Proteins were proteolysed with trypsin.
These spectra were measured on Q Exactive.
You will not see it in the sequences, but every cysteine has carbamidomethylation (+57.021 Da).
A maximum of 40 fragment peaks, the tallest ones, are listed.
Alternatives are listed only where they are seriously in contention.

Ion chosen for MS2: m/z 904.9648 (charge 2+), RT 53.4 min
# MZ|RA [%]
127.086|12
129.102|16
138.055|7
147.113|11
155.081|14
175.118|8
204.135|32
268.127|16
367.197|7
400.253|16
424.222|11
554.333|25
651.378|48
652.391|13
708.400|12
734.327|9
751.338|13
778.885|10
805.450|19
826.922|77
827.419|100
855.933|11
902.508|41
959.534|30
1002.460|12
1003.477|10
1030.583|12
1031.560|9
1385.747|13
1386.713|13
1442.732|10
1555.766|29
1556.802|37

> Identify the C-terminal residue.
The residue is lysine (K).

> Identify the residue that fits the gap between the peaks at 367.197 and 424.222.
They sit 57.025 apart, and that matches glycine (G) (residue mass 57.021).

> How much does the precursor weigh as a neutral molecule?
That works out to 1807.915 Da: (m/z − 1.00728) × 2.

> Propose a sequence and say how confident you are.
  VGPP[+15.9949]GPSGNAGPPGPPGPVGK | highly likely, 85%

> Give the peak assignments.
147.113 -> y1; 204.135 -> y2; 400.253 -> y4; 554.333 -> y6; 651.378 -> y7; 708.400 -> y8; 805.450 -> y9; 902.508 -> y10; 959.534 -> y11; 1030.583 -> y12; 1442.732 -> y17; 1555.766 -> y18; 826.922 -> y19 2+; 367.197 -> b4; 424.222 -> b5; 129.102 -> a2; 127.086 -> GP-CO internal; 155.081 -> GP internal; 268.127 -> GPP[+15.9949] internal; 827.419 -> y19 2+ 13C

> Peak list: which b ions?
b4 and b5.

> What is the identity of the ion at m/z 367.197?
m/z 367.197 represents b4, namely the first 4 residues (VGPP), charge 1+.